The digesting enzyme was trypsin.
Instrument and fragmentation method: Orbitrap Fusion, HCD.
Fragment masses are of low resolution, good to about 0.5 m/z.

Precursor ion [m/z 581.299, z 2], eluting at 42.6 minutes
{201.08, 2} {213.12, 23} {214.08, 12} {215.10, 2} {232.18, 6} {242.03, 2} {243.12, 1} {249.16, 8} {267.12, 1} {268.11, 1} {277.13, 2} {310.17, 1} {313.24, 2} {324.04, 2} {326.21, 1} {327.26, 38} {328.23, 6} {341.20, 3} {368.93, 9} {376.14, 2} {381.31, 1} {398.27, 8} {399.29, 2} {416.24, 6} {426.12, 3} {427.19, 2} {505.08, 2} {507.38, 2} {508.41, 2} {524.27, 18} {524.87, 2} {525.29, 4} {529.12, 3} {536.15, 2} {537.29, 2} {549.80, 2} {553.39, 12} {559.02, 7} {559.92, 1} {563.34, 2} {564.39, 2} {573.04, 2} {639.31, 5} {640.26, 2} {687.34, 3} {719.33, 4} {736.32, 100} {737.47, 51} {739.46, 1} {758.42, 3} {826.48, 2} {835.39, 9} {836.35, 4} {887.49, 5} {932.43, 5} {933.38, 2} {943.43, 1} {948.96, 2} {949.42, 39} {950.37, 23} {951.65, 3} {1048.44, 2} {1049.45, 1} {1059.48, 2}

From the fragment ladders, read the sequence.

With a charge of 2+, the precursor at m/z 581.299 amounts to 1160.583 Da as a neutral molecule.

Reading the y ions from the C-terminus, with water plus a proton (19.018) as the start:
y2 232.18: +213.16 = a gap that fits G + R, or N + V (order open)
y4 524.27: +292.09 = a gap that fits E + Y (order open)
y5 639.31: +115.04 = D
y6 736.32: +97.01 = P
y7 835.39: +99.07 = V
y8 949.42: +114.03 = N
y9 1048.44: +99.02 = V
The gap from the last y ion to the whole peptide (MH+) is 113.15, which corresponds to L/I

b fragments, read from the N-terminus, starting with one proton (1.007):
b2 213.12: +212.11 = a gap that fits D + P, or L/I + V (order open)
b3 327.26: +114.14 = N

Putting the steps together: LVNVPD[292.09][213.16]. This is not a full sequence. L stands for leucine or isoleucine, which have the same mass.

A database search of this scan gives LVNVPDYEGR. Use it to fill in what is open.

YE accounts for the 292.09 gap (calc. 292.106).
GR accounts for the 213.16 gap (calc. 213.123).
Calculated mass 1160.583 Da; observed 1160.583 Da.

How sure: 0.99
Identified fragments: {"232.18": "y2", "524.27": "y4", "639.31": "y5", "736.32": "y6", "368.93": "y6++", "835.39": "y7", "949.42": "y8", "1048.44": "y9", "213.12": "b2", "327.26": "b3", "719.33": "y6-NH3", "932.43": "y8-NH3", "398.27": "a4", "640.26": "y5 isotope", "737.47": "y6 isotope", "836.35": "y7 isotope", "933.38": "y8-NH3 isotope", "950.37": "y8 isotope", "1049.45": "y9 isotope"}